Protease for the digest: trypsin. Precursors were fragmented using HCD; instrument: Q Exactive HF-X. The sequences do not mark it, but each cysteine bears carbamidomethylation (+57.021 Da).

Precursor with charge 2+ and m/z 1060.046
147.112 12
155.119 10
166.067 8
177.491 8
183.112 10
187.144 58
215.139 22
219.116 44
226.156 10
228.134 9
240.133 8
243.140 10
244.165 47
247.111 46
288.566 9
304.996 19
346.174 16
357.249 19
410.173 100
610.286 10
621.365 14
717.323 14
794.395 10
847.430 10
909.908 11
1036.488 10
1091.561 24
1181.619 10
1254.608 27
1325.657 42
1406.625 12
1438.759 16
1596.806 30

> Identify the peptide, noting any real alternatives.
  M[+15.9949]VYLSALAYADNVATYIPK: 0.99

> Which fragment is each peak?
{"147.112": "y1", "244.165": "y2", "357.249": "y3", "621.365": "y5", "1091.561": "y10", "1325.657": "y12", "1438.759": "y13", "1596.806": "y15", "247.111": "b2", "410.173": "b3", "610.286": "b5", "226.156": "y2-H2O", "183.112": "b2-CH4SO", "346.174": "b3-CH4SO", "847.430": "b8-H2O", "219.116": "a2"}